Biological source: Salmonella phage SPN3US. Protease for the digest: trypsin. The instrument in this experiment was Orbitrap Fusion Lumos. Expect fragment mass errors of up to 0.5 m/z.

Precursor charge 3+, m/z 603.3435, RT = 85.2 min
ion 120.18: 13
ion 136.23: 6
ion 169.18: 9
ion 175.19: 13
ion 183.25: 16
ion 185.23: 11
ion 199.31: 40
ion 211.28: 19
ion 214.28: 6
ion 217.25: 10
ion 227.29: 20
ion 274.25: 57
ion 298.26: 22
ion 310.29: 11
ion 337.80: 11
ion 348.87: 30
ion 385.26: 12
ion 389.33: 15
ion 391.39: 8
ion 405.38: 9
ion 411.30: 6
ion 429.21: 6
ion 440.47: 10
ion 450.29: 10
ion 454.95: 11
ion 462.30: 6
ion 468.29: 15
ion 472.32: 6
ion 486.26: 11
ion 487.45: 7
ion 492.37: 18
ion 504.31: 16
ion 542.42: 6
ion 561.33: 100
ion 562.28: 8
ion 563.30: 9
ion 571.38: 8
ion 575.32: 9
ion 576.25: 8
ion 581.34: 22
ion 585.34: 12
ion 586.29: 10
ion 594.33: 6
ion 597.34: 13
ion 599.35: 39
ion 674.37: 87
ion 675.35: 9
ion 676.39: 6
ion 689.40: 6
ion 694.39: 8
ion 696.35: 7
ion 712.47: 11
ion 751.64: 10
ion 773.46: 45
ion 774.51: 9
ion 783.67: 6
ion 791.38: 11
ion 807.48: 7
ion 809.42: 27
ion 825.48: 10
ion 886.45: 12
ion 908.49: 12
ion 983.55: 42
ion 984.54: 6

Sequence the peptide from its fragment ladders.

The precursor ion (m/z 603.3435, charge 3+) has a neutral mass of 1807.009 Da.

Starting from water plus a proton (19.018), the y series reads from the C-terminus:
y1 175.19: +156.17 = R
y2 274.25: +99.06 = V
y3 389.33: +115.08 = D
y4 504.31: +114.98 = D
y5 561.33: +57.02 = G
y6 674.37: +113.04 = L/I
y7 773.46: +99.09 = V
y8 886.45: +112.99 = L/I
y9 983.55: +97.10 = P
What remains between the final y ion and the whole peptide (MH+)? 824.47 = residues not identified by this step

From the N-terminus, the b series, with one proton (1.007) as its origin:
b2 227.29: +226.28 = a gap consistent with E + P, or L/I + L/I
b 712.47: +485.18 = residues not identified by this step
b 825.48: +113.01 = L/I

These singly charged ions give only part of the sequence: [gap 226.28][gap 485.18]LPLVLGDDVR. Leu and Ile weigh the same, so both are written L.

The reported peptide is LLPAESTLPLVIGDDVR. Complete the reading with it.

226.28 = LL (calculated 226.168)
485.18 = PAEST (calculated 485.212)
Total: 1807.009 Da calculated, 1807.009 Da from the precursor.

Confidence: 99%
Identified fragments:
175.19 → y1
199.31 → a2
227.29 → b2
274.25 → y2
337.80 → y6 2+
389.33 → y3
486.26 → y4-H2O
492.37 → y9 2+
504.31 → y4
561.33 → y5
562.28 → y5 iso1
599.35 → y11 2+
674.37 → y6
675.35 → y6 iso1
694.39 → b7-H2O
712.47 → b7
773.46 → y7
774.51 → y7 iso1
791.38 → y15 2+
807.48 → b8-H2O
825.48 → b8
886.45 → y8
983.55 → y9
984.54 → y9 iso1